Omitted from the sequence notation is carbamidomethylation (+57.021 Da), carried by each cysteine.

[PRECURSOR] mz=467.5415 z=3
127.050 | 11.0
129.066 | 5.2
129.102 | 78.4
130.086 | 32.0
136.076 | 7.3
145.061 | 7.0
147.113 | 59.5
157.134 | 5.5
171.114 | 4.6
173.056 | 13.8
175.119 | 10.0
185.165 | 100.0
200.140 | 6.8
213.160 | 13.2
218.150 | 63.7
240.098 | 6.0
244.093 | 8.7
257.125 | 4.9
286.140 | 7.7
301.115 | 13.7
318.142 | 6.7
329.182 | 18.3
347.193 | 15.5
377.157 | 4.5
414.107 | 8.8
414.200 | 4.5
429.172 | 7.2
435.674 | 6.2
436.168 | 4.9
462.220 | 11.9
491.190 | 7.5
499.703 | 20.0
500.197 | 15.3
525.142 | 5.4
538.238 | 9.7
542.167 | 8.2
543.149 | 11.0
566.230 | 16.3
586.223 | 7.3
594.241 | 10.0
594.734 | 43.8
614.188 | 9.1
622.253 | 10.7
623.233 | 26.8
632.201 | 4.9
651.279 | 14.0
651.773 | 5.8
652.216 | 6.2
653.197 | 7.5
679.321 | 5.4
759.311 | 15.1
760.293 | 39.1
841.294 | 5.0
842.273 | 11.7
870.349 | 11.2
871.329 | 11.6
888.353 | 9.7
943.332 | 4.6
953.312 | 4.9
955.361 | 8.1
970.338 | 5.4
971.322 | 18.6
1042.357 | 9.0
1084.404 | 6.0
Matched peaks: 147.11 = y1, 218.15 = y2, 347.19 = y3, 462.22 = y4, 622.25 = y5, 759.31 = y6, 888.35 = y7, 594.73 = y10++, 651.28 = y11++, 213.16 = b2, 129.10 = y1-H2O, 130.09 = y1-NH3, 200.14 = y2-H2O, 329.18 = y3-H2O, 870.35 = y7-H2O, 871.33 = y7-NH3, 435.67 = y7-H2O++, 436.17 = y7-NH3++, 499.70 = y8-H2O++, 500.20 = y8-NH3++, 586.22 = y10-NH3++, 185.17 = a2, 145.06 = internal GD-CO, 171.11 = internal LG, 173.06 = internal GD, 244.09 = internal DQ, 286.14 = internal LGD, 301.12 = internal GDQ, 414.20 = internal LGDQ, 542.17 = internal Q[+0.9840]HCD
Putative peptide: VLGDQQ[+0.9840]HCDEAK
Chance of being right: 0.95
Error: -0.8 ppm
Matched intensity: 67%
Protein: Large ribosomal subunit protein uL1 (RPL10A, P62906)
Position in protein: 67-78
Species: Homo sapiens
Neutral mass: 1399.603 Da

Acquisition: Organism(s): Homo sapiens. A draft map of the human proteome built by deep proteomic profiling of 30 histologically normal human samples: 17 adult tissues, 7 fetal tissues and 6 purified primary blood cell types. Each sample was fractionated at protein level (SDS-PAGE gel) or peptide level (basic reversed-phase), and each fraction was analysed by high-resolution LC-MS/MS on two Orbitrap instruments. Recorded for this sample: clinical group: histologically normal; time: fetal; material: liver; extract: basic reversed-phase peptide fractionation; method: basic reversed-phase fractionation, LTQ Orbitrap Elite; fraction: 09. The fragments were produced by HCD.